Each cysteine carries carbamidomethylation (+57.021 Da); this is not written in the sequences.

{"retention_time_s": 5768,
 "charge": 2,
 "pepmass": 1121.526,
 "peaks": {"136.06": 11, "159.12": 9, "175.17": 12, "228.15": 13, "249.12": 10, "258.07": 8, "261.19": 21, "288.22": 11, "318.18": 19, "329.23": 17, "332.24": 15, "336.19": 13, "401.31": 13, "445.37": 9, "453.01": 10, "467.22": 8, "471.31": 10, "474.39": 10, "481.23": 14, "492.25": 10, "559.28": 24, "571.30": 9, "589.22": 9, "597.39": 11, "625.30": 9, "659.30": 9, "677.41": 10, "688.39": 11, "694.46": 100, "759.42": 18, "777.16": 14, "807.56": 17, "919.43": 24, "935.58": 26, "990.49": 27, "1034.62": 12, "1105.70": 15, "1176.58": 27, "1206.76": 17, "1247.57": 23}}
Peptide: GTSTYDGLSLAWACAENLANK
Reliability: secure
Other possibilities: nothing close
Modified residues: only the fixed ones
Elemental formula: C96H148N26O34S
Backbone bonds with an ion: 11 of 20
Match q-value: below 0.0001
Order not fixed by the main ion series: G1-D6, G7-L10, N20-K21
Fragment matches: y10 1176.58; y9 990.49; y8 919.43; y5 559.28; y11 1247.57; y2 261.19; y7 759.42; b4-H2O 329.23; y3 332.24; b3-H2O 228.15; y6 688.39; Imm-Y 136.06; b5-H2O 492.25; y4 445.37; b6 625.30

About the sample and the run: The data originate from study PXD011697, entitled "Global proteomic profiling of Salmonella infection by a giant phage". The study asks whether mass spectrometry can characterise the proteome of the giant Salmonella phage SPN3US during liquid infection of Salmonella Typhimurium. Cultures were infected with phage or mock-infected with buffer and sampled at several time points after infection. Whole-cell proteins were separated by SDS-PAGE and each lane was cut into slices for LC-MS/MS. Digest: trypsin. Mass spectrometer: Orbitrap Fusion Lumos. Fragment m/z values are accurate only to about 0.5.